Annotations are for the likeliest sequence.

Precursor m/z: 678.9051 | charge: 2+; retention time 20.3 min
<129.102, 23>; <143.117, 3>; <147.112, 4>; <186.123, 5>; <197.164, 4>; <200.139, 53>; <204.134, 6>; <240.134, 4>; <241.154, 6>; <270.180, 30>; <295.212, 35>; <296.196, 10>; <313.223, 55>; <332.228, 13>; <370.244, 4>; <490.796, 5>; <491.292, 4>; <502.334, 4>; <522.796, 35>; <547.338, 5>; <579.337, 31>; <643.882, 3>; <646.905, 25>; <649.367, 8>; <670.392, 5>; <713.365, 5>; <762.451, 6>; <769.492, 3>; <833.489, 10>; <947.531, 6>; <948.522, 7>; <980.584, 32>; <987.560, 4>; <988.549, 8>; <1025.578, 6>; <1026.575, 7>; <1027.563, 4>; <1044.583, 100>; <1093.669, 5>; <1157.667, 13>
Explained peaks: 147.11 y1 | 332.23 y2 | 502.33 y4 | 649.37 y5 | 762.45 y6 | 833.49 y7 | 947.53 y8 | 1044.58 y9 | 522.80 y9(2+) | 1157.67 y10 | 579.34 y10(2+) | 200.14 b2 | 313.22 b3 | 1025.58 b10 | 129.10 y1-18 | 769.49 y7-64 | 980.58 y9-64 | 1027.56 y9-17 | 490.80 y9-64(2+) | 1093.67 y10-64 | 547.34 y10-64(2+) | 295.21 b3-18 | 296.20 b3-17 | 646.91 precursor-64(2+) | 670.39 precursor-17(2+) | 1026.58 b10+i
ID: AKLPNAIM[Oxidation]AVK[Carbamidomethyl]K (70%); or AKLPNAIM[Oxidation]AVKK[Carbamidomethyl] (5%)
Observed mass: 1355.796 Da

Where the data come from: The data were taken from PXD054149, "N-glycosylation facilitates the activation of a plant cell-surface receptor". The sample material stems from Arabidopsis thaliana. The study investigates how N-glycosylation of the plant receptor kinase MIK2 promotes recognition of SCOOP peptides and co-receptor BAK1 binding. MIK2-HA was immunopurified from transgenic Arabidopsis seedlings and its N-glycosylation sites were mapped by LC-MS/MS; a single run is provided. Sample details: material: seedlings, MIK2-HA gel band; genotype: 35S::MIK2-HA overexpression; time: 2 weeks; medium: 1/2 MS plates; extract: anti-HA immunoprecipitation, in-gel trypsin digest. Digest: trypsin. MS2 spectra: HCD, acquired on Orbitrap Fusion Lumos.